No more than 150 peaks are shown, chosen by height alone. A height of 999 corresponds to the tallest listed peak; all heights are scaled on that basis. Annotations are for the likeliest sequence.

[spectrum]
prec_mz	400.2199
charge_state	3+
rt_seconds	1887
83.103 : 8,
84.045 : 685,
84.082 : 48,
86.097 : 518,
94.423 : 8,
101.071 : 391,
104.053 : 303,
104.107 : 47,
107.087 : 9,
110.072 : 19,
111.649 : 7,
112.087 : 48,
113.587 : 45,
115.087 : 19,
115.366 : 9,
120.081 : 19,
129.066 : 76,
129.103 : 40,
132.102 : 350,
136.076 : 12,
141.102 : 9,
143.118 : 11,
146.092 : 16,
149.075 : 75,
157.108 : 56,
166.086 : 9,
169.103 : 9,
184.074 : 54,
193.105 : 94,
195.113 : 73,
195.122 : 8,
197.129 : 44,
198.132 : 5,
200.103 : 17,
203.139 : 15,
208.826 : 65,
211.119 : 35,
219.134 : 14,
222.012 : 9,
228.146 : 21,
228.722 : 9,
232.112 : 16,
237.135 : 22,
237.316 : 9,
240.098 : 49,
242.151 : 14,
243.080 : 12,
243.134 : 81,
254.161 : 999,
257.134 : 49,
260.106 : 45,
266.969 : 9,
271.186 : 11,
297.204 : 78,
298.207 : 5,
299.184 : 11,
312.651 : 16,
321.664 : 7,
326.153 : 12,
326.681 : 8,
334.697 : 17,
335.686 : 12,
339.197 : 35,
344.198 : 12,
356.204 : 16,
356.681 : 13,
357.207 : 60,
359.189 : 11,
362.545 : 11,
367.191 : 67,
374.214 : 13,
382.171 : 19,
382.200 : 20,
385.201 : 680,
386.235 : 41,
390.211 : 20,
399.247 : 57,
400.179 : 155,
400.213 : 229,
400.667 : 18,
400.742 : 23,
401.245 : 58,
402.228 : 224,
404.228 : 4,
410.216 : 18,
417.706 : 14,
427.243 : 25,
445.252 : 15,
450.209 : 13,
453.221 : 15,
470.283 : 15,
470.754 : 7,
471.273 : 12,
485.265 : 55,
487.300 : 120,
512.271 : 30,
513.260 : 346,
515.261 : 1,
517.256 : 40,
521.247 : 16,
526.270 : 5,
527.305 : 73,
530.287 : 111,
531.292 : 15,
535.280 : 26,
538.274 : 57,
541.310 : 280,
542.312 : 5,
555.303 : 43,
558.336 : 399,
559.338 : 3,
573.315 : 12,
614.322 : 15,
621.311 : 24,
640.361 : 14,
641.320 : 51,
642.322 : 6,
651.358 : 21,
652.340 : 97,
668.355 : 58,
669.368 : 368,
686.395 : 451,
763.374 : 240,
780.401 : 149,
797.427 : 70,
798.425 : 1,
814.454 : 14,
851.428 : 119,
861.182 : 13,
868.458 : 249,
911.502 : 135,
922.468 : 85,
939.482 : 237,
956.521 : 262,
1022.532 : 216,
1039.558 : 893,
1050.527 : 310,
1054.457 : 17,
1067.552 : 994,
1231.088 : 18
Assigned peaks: 84.045 (imm(Q-NH3)), 86.097 (imm(L/I)), 101.071 (imm(Q)), 104.053 (imm(M)), 112.087 (imm(R-NH3)), 132.102 (y1), 193.105 (b3++), 200.103 (int QA), 228.146 (int AR), 232.112 (int MQ-CO), 237.135 (b2-NH3), 242.151 (y2-H2O), 243.134 (y2-NH3), 254.161 (b2), 257.134 (b4++), 260.106 (int MQ), 299.184 (int ARA), 312.651 (b5-NH3++), 356.204 (int QAR), 356.681 (b6++), 357.207 (a3), 367.191 (b3-H2O), 385.201 (b3), 427.243 (int QARA), 485.265 (a4), 487.300 (y4), 513.260 (b4), 541.310 (y5-NH3), 542.312 (y5-NH3 M+1), 558.336 (y5), 559.338 (y5 M+1), 641.320 (b5), 642.322 (b5 M+1), 669.368 (y6-NH3), 686.395 (y6), 797.427 (y7-NH3), 798.425 (y7-NH3 M+1), 814.454 (y7), 851.428 (b7-NH3), 868.458 (b7), 922.468 (b8-NH3), 1039.558 (a9), 1050.527 (b9-NH3), 1067.552 (b9)
Possible identities:
  RPMQQARAQL	99%
Bond coverage: 7 of 9
Source protein: Kelch domain-containing protein 7B (KLHDC7B, Q96G42)
Protein's organism: Homo sapiens
Neutral mass: 1197.638 Da

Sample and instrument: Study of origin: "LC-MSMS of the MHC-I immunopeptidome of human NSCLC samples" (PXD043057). Sampled organism(s): Homo sapiens. Recorded for this sample: material: lung tumor tissue; clinical group: non-small cell lung carcinoma; extract: MHC class I immunoprecipitation (W6/32), eluted peptides. Was there a digestion step? No, the peptides were measured without protease treatment. Mass spectrometer used: orbitrap.